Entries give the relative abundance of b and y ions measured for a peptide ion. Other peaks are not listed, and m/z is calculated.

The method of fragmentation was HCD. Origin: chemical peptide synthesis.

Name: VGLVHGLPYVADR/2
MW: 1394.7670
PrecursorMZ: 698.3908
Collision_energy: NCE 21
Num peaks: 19
175.119 150 y1
270.181 216 b3
361.183 50 y3
369.250 133 b4
460.251 17 y4
506.309 566 b5
514.270 999 y9^2
563.330 100 b6
563.804 333 y10^2
620.346 100 y11^2
623.315 50 y5
648.857 117 y12^2
676.414 500 b7
720.367 699 y6
833.452 133 y7
890.473 849 y8
1027.532 466 y9
1035.599 33 b10
1221.663 117 b12

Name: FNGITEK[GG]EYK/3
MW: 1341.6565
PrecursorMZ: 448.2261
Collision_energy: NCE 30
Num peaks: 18
147.113 390 y1
262.119 390 b2
310.176 689 y2
319.140 350 b3
341.182 80 y4^2
405.703 20 y5^2
432.224 70 b4
439.219 260 y3
456.227 240 y6^2
512.769 80 y7^2
533.272 90 b5
541.280 140 y8^2
598.301 30 y9^2
681.357 549 y4
810.399 340 y5
911.447 999 y6
1024.531 70 y7
1081.552 50 y8

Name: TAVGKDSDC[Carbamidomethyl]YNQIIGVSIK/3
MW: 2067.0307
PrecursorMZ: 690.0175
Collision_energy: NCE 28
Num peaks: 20
147.113 180 y1
173.092 589 b2
260.197 40 y2
272.160 80 b3
329.182 40 b4
347.229 290 y3
446.297 60 y4
503.319 539 y5
606.253 190 b11^2
616.403 999 y6
670.283 490 b12^2
726.825 60 b13^2
729.487 579 y7
774.363 200 b8
857.545 230 y8
898.946 240 y16^2
934.393 240 b9
948.480 410 y17^2
971.588 320 y9
1097.457 80 b10

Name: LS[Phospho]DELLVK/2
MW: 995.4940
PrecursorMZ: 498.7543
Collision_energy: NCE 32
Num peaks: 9
147.113 999 y1
246.181 569 y2
359.265 480 y3
472.349 250 y4
525.159 180 b4
601.392 420 y5
638.243 90 b5
716.419 250 y6
883.417 260 y7

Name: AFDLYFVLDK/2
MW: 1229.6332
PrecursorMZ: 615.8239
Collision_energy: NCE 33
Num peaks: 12
147.113 150 y1
219.113 569 b2
262.140 330 y2
334.140 999 b3
375.224 519 y3
447.224 70 b4
474.292 290 y4
621.361 509 y5
784.424 749 y6
897.508 350 y7
1012.535 919 y8
1159.603 40 y9

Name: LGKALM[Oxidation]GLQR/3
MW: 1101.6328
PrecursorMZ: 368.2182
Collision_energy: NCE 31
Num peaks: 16
171.113 50 b2
175.119 260 y1
299.208 30 b3
303.178 340 y2
310.663 20 y5^2
367.205 20 y6^2
370.245 120 b4
416.262 110 y3
466.771 90 y8^2
473.283 999 y4
483.329 60 b5
495.282 240 y9^2
620.318 320 y5
687.386 30 b7
733.403 240 y6
804.440 430 y7

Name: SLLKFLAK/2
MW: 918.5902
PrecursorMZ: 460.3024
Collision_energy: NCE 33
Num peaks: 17
147.113 480 y1
201.123 689 b2
218.150 370 y2
295.189 20 b5^2
303.702 30 y5^2
314.207 80 b3
331.234 250 y3
360.244 220 y6^2
416.786 170 y7^2
442.302 70 b4
478.302 569 y4
589.371 230 b5
606.397 609 y5
702.455 180 b6
719.481 999 y6
773.492 70 b7
832.565 30 y7